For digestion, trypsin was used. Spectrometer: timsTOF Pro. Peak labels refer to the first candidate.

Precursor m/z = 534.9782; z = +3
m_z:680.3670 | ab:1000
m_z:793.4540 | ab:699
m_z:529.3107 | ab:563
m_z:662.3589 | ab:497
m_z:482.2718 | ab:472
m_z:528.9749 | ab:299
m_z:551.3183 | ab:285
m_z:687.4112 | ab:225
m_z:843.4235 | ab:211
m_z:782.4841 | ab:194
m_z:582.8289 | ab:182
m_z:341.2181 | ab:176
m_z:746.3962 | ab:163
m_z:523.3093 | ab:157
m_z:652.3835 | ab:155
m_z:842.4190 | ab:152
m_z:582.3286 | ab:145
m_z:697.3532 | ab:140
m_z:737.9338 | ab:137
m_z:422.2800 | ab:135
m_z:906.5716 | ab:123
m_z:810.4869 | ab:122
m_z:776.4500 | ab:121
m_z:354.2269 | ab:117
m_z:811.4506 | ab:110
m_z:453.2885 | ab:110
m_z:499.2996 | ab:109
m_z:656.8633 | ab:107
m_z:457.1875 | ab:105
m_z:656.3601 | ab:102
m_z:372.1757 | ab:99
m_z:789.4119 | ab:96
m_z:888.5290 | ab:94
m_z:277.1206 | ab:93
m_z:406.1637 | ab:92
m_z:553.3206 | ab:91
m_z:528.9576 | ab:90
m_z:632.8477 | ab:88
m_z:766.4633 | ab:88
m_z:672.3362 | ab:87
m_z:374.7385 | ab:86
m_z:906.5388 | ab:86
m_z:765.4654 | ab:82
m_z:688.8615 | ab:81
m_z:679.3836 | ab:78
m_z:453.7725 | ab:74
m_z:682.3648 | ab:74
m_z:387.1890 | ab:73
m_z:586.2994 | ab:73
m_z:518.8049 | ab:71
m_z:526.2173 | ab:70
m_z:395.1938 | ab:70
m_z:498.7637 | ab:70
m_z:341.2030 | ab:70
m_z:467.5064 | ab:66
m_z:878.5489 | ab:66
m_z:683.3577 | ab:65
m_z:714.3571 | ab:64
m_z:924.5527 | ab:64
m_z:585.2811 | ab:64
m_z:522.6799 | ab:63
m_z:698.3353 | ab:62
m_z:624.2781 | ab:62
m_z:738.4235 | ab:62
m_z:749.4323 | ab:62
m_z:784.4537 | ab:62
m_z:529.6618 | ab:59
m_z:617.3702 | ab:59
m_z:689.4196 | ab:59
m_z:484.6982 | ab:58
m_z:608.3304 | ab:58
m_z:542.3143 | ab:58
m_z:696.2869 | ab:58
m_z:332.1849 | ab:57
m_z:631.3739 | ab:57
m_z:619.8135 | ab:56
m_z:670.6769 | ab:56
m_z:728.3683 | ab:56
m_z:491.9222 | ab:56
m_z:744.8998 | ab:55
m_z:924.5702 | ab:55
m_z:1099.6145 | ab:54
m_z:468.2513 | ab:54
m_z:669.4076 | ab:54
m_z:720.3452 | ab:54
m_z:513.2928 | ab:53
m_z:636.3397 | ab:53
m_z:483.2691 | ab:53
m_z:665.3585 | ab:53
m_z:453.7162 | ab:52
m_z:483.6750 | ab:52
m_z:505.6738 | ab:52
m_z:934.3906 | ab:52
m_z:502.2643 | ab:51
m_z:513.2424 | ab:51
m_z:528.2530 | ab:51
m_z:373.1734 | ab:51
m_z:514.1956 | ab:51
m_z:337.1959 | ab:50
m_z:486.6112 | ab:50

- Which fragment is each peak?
  m/z 680.3670: y5
m/z 793.4540: y6
m/z 529.3107: p-NH3^3+
m/z 662.3589: y5-H2O
m/z 482.2718: b4-NH3
m/z 528.9749: p-H2O^3+
m/z 551.3183: y4
m/z 687.4112: y11^2+
m/z 582.8289: b10-NH3^2+
m/z 582.3286: b10-H2O^2+
m/z 737.9338: y12^2+
m/z 422.2800: y3
m/z 810.4869: b7
m/z 453.2885: b8-H2O^2+
m/z 499.2996: b4
m/z 656.8633: b11-NH3^2+ 13C
m/z 656.3601: b11-NH3^2+
m/z 888.5290: y7-H2O
m/z 277.1206: internal EF
m/z 406.1637: internal EEF
m/z 906.5388: y7
m/z 679.3836: b6-H2O
m/z 453.7725: y7^2+

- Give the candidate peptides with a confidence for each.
  QTLRPTLLEEFKK [99%]

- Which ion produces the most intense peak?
  At m/z 680.3670 the ion is y5, which denotes the last 5 residues (EEFKK), charge 1+.

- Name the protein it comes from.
  Carbonic anhydrase (D4NWE5), residues 23 to 35; the same sequence is also encoded elsewhere (other genes: 1).

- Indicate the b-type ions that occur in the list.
  b4 and b7.